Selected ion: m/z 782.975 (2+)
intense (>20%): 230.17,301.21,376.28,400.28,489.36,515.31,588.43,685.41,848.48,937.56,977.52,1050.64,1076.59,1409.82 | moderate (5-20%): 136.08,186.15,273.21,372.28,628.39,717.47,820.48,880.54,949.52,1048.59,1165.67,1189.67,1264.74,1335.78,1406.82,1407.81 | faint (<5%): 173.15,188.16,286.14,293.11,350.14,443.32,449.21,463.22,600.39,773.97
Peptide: (+229.16)-AVDLGYEVIK(+229.16) - 0.99
Mods: a TMT 6/10/11-plex tag on the N-terminus and a TMT 6/10/11-plex tag on K10
Elemental formula: C67[13C]8H123N13[15N]2O20
Calculated monoisotopic mass: 1563.9278 Da
Explained intensity: 90%
Bonds covered: 9 of 9
Termini: one end was not made by the enzyme
Annotated peaks: 136.08: Imm-Y, 230.17: tag ion, 273.21: a1+, 286.14: int DLG, 293.11: int YE, 301.21: b1+, 350.14: int GYE, 372.28: a2+, 376.28: y1+, 400.28: b2+, 449.21: int DLGY, 463.22: int LGYE, 489.36: y2+, 515.31: b3+, 588.43: y3+, 600.39: a4+, 628.39: b4+, 685.41: b5+, 717.47: y4+, 773.97: precursor-H2O++, 820.48: a6+, 848.48: b6+, 880.54: y5+, 937.56: y6+, 949.52: a7+, 977.52: b7+, 1048.59: a8+, 1050.64: y7+, 1076.59: b8+, 1165.67: y8+, 1189.67: b9+, 1264.74: y9+

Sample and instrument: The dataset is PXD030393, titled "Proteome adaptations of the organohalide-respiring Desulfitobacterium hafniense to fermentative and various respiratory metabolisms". Organism of origin: Desulfitobacterium hafniense DCB-2. The digesting enzyme was trypsin. Data were collected with HCD fragmentation on Orbitrap Fusion Lumos.